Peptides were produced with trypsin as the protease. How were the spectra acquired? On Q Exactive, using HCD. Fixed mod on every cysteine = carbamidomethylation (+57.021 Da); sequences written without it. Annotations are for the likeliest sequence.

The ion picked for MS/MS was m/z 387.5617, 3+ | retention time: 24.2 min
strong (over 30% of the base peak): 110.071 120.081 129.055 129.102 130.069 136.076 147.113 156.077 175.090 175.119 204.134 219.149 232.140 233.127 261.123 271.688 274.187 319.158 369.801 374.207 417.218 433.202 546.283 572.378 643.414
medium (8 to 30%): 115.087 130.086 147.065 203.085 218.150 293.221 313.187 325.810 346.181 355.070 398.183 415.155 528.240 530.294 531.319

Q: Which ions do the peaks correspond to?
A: 129.102 [y1-H2O], 130.086 [y1-NH3], 136.076 [imm Y], 147.113 [y1], 204.134 [y2], 319.158 [y3], 433.202 [y4], 546.283 [y5]

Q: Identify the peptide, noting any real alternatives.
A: IKPYLLNDGK - 99%

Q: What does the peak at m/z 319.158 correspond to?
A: The peak at m/z 319.158 comes from y3, that is, the last 3 residues (DGK), charge 1+.

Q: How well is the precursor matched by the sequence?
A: Since the calculated m/z is 387.5606, the error works out to +2.7 ppm.